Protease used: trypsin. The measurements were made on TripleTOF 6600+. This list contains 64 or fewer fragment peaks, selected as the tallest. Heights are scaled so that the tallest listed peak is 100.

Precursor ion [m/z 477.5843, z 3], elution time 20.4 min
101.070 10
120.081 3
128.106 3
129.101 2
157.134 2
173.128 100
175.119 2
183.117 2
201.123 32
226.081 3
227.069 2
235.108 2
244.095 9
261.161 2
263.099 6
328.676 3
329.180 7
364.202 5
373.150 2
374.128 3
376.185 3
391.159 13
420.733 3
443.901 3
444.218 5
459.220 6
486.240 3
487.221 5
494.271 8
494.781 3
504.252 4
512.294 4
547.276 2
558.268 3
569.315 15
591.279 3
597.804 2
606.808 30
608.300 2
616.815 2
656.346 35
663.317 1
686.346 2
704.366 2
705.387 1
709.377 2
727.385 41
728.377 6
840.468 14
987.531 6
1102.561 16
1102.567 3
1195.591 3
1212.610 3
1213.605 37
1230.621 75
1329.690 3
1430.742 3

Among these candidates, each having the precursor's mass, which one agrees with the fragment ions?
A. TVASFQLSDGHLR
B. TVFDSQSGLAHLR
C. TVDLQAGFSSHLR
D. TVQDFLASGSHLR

TVQDFLASGSHLR, choice D. Tally of matched b and y ions: 4 for A, 4 for B, 5 for C and 17 for D.

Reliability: 99%
What each peak is: y1 = 175.119 | y4 = 512.294 | y5 = 569.315 | y6 = 656.346 | y6++ = 328.676 | y7 = 727.385 | y8 = 840.468 | y8++ = 420.733 | y9 = 987.531 | y9++ = 494.271 | y10 = 1102.567 | y11 = 1230.621 | y12 = 1329.690 | y12+++ = 443.901 | b2 = 201.123 | b3 = 329.180 | b5 = 591.279 | b6 = 704.366 | y7-H2O = 709.377 | y11-H2O = 1212.610 | y11-NH3 = 1213.605 | y11-H2O++ = 606.808 | b6-H2O = 686.346 | a2 = 173.128 | precursor = 1430.742 | QD internal = 244.095 | FL internal = 261.161 | DFL internal = 376.185 | QDF internal = 391.159 | imm. Q = 101.070 | imm. F = 120.081